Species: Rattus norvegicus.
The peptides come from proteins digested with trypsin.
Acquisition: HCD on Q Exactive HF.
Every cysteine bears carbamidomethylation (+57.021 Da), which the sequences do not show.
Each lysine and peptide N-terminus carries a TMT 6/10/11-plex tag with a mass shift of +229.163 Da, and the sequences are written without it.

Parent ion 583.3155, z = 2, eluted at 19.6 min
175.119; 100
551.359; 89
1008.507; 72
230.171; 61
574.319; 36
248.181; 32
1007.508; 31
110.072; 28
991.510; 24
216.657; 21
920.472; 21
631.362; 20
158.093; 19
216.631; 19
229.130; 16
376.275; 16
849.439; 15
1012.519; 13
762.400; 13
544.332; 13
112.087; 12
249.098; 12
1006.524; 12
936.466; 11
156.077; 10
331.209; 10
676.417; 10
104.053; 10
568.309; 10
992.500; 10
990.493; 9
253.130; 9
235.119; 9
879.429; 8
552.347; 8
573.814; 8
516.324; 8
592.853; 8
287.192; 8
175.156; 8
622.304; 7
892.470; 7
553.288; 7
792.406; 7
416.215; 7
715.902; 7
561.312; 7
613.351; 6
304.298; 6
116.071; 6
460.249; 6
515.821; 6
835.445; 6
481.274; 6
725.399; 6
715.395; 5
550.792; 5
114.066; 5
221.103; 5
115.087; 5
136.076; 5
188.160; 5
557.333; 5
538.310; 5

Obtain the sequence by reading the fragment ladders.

The precursor at m/z 583.3155 with charge 2+ has a neutral mass of 1164.616 Da.

y ladder, read from the C-terminal end, beginning with water plus a proton (19.018):
y1 175.119: +156.101 = R
y? 622.304: +447.185 = an unresolved gap
y? 792.406: +170.102 = a gap, perhaps A + V, or G + L/I
y? 879.429: +87.023 = S
Interval from the last y ion to the full peptide (MH+): 286.19 = G with the terminal +229.16

From a start of one proton (1.007), the b ions read from the N-terminal end:
b1 287.192: +286.185 = G with the terminal +229.16
b? 544.332: +257.140 = a gap, perhaps R + T
b? 631.362: +87.030 = S
b? 762.400: +131.038 = M
b? 849.439: +87.039 = S
b? 920.472: +71.033 = A
b? 991.510: +71.038 = A
End of the b ladder to MH+ - H2O: 156.10 = R

Sequence with mass gaps: GS<gap 170.102>SMSAAR.

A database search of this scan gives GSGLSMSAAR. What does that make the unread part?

GL weighs 170.106, for the gap of 170.102.
Its calculated mass is 1164.612 Da, and the precursor gives 1164.616.

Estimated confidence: near certain, 99%
Marked peaks: [(104.053, "M immonium"), (112.087, "R-NH3 immonium"), (158.093, "y1-NH3+"), (175.119, "y1+"), (229.130, "y2-NH3+"), (230.171, "cleaved tag"), (287.192, "b1+"), (544.332, "b4+"), (613.351, "b5-H2O+"), (622.304, "y6+"), (631.362, "b5+"), (762.400, "b6+"), (792.406, "y8+"), (849.439, "b7+"), (879.429, "y9+"), (920.472, "b8+"), (991.510, "b9+")]